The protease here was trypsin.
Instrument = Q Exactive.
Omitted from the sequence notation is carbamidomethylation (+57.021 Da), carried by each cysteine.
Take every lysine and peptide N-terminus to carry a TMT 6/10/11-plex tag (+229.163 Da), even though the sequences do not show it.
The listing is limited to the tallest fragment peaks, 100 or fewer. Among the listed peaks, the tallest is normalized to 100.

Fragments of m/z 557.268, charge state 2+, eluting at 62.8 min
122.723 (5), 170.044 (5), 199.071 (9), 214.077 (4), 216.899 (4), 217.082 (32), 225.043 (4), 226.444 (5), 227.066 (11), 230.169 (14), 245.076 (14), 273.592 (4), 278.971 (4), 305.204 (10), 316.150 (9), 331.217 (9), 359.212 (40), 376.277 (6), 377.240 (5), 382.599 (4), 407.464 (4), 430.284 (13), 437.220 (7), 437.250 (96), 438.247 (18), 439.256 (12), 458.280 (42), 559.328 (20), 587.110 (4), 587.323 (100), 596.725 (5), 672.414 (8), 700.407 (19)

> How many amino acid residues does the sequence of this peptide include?
7 residues long.

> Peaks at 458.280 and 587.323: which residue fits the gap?
The spacing comes out at 129.043. That corresponds to glutamate (E), residue mass 129.043.

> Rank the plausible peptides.
EVELVS(ph)E
Confidence: secure

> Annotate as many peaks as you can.
217.08 -> y2-H3PO4 | 230.17 -> cleaved tag | 316.15 -> y3-H3PO4 | 331.22 -> a1 | 359.21 -> b1 | 430.28 -> a2 | 458.28 -> b2 | 559.33 -> a3 | 587.32 -> b3 | 672.41 -> a4 | 700.41 -> b4